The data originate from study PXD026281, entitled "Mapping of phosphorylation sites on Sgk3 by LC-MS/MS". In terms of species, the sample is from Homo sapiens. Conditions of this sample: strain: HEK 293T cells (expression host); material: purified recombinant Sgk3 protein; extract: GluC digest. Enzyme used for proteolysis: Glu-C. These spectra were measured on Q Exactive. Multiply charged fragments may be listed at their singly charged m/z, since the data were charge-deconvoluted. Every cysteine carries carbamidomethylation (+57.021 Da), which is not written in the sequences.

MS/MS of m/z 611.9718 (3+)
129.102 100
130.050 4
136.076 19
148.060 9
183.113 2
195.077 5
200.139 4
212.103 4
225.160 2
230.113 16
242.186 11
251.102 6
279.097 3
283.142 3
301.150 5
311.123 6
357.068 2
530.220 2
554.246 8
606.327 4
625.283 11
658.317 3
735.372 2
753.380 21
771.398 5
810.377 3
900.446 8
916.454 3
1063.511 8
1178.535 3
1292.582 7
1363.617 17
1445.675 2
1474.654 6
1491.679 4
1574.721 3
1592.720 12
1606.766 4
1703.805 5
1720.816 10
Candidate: LKTQANDYFKAKDYE, probability 0.99
Mods: none
Chemical formula: C83H124N20O27
Precursor error: -0.5 ppm
Matched intensity: 64%
Bonds covered: 13 of 14
From protein: Serine/threonine-protein phosphatase 5 (PPP5C, P53041)
Species: Homo sapiens
Peak labels: 130.05 y1-H2O, 136.08 imm(Y), 148.06 y1, 200.14 internal-KA, 212.10 internal-TQ-H2O, 225.16 b2-NH3, 230.11 internal-TQ, 242.19 b2, 251.10 internal-DY-CO, 279.10 internal-DY, 283.14 internal-TQA-H2O, 301.15 internal-TQA, 311.12 y2, 554.25 y4, 625.28 y5, 735.37 y6-H2O, 753.38 y6, 771.40 b7, 900.45 y7, 916.45 b8-H2O, 1063.51 y8, 1178.54 y9, 1292.58 y10, 1363.62 y11, 1474.65 y12-NH3, 1491.68 y12, 1574.72 y13-H2O, 1592.72 y13, 1703.81 y14-NH3, 1720.82 y14